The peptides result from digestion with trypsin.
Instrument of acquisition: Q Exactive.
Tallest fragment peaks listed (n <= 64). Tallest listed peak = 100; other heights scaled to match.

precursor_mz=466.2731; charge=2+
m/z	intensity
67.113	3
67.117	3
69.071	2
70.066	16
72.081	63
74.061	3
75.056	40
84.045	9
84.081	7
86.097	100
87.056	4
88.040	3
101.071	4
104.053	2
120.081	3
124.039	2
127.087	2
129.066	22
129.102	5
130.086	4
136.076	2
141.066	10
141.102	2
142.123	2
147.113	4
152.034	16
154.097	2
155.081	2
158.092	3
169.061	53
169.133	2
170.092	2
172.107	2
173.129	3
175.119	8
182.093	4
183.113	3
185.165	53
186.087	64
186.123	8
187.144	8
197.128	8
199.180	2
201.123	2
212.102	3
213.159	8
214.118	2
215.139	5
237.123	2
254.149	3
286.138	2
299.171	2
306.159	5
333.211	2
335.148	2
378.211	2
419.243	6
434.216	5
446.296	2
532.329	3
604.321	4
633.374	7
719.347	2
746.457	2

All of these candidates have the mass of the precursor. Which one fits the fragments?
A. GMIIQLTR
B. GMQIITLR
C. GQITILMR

It is C, GQITILMR.

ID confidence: very strong
Fragment matches: immonium T = 74.061, immonium Q-17 = 84.045, immonium L/I = 86.097, immonium Q = 101.071, immonium M = 104.053, a2 = 158.092, b2-17 = 169.061, y1 = 175.119, b2 = 186.087, internal IT-28 = 187.144, internal IT-18 = 197.128, internal IT = 215.139, b3 = 299.171, y2 = 306.159, y3 = 419.243, y4 = 532.329, y5 = 633.374, y6 = 746.457
Likely also present: VLDGLVCGR (2+), giving b2 = 213.159, y3 = 335.148, y4 = 434.216, y6 = 604.321, y7 = 719.347